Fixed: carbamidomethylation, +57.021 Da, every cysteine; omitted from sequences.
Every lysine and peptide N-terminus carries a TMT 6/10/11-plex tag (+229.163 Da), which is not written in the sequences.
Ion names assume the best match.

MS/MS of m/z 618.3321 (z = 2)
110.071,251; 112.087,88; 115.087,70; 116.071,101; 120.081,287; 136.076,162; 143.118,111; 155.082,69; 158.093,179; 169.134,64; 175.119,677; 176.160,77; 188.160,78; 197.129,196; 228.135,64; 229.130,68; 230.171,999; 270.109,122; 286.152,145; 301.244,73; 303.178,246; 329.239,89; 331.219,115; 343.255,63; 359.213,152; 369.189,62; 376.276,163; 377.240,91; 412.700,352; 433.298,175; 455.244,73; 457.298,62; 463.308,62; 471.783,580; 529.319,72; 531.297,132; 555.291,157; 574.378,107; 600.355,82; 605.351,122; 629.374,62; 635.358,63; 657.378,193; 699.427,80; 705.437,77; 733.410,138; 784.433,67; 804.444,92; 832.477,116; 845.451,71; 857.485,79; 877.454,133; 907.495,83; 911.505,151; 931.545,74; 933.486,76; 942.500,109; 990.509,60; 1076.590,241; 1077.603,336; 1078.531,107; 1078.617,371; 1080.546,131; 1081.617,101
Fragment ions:
Imm-R-NH3: 112.087
Imm-F: 120.081
y1-NH3: 158.093
y1: 175.119
y2-NH3: 229.130
intact tag: 230.171
y3-NH3: 286.152
y3: 303.178
a1: 331.219
b1: 359.213
b3: 529.319
b4: 600.355
b5: 657.378
b6: 804.444
y9: 877.454
b7: 933.486
b8: 990.509
Sequence: EGLAGFEGAR
Confidence in the match: 0.99
Precursor error: -1.0 ppm | Explained intensity: 37% | Protein match: UDP-N-acetylmuramate--L-alanine ligase (murC, P95836) | Position in protein: 309-318 | Precursor neutral mass: 1234.650 Da | Order taken from the database: G2-L3
Likely also present: FVEQVVQR, 2+, precursor 617.36. Ions: b3 605.351, y5 629.374, b4 733.410, b5 832.477, y7 857.485, b6 931.545

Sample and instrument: The sample analysed here came from Synechococcus elongatus PCC 7942 = FACHB-805. The study asks how the circadian clock controls glycogen metabolism in the cyanobacterium Synechococcus elongatus PCC 7942, focusing on rhythmic condensation of glycogen synthase GlgA. Cells collected at dawn and dusk were separated into insoluble pellet and soluble supernatant fractions, and their proteomes were compared by TMT-labelled quantitative proteomics. The sample: strain: PCC 7942; time: dawn; extract: soluble supernatant fraction. Digest: trypsin. The spectra come from Orbitrap Fusion Lumos, and fragmentation was by HCD.